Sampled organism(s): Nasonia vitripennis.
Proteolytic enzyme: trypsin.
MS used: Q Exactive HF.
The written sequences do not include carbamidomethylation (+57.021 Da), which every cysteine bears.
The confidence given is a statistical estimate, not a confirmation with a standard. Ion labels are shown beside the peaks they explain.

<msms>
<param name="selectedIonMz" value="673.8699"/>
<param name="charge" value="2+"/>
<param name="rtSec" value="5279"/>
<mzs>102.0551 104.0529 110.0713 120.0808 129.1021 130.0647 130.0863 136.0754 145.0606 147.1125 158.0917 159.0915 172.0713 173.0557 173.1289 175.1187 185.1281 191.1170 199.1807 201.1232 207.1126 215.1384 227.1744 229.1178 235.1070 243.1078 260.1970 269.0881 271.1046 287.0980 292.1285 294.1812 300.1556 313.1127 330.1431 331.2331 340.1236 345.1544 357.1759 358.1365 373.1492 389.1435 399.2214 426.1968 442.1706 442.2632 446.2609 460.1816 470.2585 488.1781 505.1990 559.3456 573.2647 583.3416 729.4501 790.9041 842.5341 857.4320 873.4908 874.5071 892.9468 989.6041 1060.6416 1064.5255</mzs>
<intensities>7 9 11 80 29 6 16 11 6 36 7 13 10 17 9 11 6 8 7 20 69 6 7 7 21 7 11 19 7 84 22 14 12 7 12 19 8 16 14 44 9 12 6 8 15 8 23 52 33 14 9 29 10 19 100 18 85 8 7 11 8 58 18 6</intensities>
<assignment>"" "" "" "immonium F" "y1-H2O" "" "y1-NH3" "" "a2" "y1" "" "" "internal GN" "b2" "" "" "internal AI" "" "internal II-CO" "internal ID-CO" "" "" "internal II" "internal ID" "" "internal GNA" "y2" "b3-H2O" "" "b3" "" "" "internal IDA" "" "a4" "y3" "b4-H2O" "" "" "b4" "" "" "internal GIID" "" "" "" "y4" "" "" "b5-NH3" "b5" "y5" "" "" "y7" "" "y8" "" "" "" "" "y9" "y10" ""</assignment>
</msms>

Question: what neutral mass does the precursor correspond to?
With 1.00728 as the proton mass, (m/z − 1.00728) × 2 = 1345.725 Da.

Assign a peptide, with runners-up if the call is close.
DGNAFLGIIDAIK
Assignment confidence: 99%

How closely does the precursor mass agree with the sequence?
The error is +0.8 ppm relative to the theoretical m/z of 673.8694.

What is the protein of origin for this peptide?
Nesprin-1 (A0A7M7IQN9), residues 429 to 441; number of other genes with the same peptide: 7.